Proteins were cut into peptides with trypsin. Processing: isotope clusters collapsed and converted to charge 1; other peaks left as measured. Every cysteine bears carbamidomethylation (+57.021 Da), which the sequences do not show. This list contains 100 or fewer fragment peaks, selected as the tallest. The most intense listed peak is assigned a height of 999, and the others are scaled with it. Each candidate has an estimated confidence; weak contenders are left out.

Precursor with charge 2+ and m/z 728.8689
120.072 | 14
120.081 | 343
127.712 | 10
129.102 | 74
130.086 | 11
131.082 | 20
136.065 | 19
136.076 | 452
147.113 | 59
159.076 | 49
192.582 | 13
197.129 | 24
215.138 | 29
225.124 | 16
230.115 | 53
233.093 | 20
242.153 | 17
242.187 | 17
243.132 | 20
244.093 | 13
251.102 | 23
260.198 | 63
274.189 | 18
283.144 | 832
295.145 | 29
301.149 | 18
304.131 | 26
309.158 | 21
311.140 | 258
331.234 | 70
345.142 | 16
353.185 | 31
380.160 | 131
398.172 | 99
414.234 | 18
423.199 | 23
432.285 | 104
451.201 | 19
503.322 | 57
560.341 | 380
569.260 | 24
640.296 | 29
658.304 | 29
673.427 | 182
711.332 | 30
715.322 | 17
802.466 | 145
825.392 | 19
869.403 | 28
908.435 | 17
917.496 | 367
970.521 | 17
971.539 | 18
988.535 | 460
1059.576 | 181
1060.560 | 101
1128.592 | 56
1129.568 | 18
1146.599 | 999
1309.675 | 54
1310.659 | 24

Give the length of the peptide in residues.
The peptide has 14 residues.

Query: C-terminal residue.
Lysine [K].

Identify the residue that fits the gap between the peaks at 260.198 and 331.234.
Gap: 71.036 | Match: alanine (A) | Residue mass: 71.037

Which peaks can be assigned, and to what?
147.113 [y1] | 260.198 [y2] | 331.234 [y3] | 432.285 [y4] | 503.322 [y5] | 560.341 [y6] | 673.427 [y7] | 802.466 [y8] | 917.496 [y9] | 988.535 [y10] | 1059.576 [y11] | 1146.599 [y12] | 1309.675 [y13] | 311.140 [b2] | 398.172 [b3] | 129.102 [y1-18] | 130.086 [y1-17] | 242.187 [y2-18] | 970.521 [y10-18] | 1128.592 [y12-18] | 1129.568 [y12-17] | 380.160 [b3-18] | 451.201 [b4-18] | 283.144 [a2] | 131.082 [internal SA-28] | 159.076 [internal SA] | 230.115 [internal SAA] | 233.093 [internal YS-18] | 242.153 [internal IGA] | 251.102 [internal YS] | 301.149 [internal GATA] | 345.142 [internal SAAD] | 120.081 [immonium F] | 136.076 [immonium Y]

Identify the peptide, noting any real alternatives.
FYSAADEIGATALK
Chance of being right: 0.99
Other contenders: none

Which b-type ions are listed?
b2 and b3.

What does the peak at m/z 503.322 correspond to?
The identity of the m/z 503.322 peak is y5: the last 5 residues (ATALK), charge 1+.